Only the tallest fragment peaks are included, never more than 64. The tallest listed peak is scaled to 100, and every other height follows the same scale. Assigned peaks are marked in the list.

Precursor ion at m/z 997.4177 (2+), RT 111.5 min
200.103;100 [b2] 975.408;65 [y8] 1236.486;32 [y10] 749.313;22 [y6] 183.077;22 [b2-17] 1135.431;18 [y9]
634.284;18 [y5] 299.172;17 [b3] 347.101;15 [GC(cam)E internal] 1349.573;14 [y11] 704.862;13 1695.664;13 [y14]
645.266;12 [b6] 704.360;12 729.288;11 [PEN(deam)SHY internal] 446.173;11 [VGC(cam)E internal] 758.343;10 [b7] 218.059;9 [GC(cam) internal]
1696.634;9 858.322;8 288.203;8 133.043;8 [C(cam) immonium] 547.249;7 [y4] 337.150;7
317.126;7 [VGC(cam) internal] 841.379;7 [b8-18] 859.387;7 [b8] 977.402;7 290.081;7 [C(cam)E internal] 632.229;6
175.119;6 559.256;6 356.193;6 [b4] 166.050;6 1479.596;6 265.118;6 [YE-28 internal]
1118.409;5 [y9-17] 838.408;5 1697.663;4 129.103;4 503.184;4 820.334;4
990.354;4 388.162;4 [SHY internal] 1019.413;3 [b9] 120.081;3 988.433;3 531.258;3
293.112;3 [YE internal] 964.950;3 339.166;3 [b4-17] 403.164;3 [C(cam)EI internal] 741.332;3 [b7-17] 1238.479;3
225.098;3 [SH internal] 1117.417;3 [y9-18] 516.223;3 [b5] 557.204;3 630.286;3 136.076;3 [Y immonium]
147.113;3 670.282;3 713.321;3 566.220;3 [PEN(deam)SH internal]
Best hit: AQVGC(cam)EITC(cam)PEN(deam)SHYEV (confident)
Modified residues: carbamidomethylation on C5, carbamidomethylation on C9 and deamidation on N12
Formula: C82H124N22O32S2
Explained intensity: 77%
Organism: Homo sapiens
Order not shown by the fragments: A1-Q2, P10-E11, H14-V17

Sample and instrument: Organism(s): Homo sapiens. Sample details: material: colorectal tissue, microdissected cells (FFPE); clinical group: adenoma. Frag. method: HCD.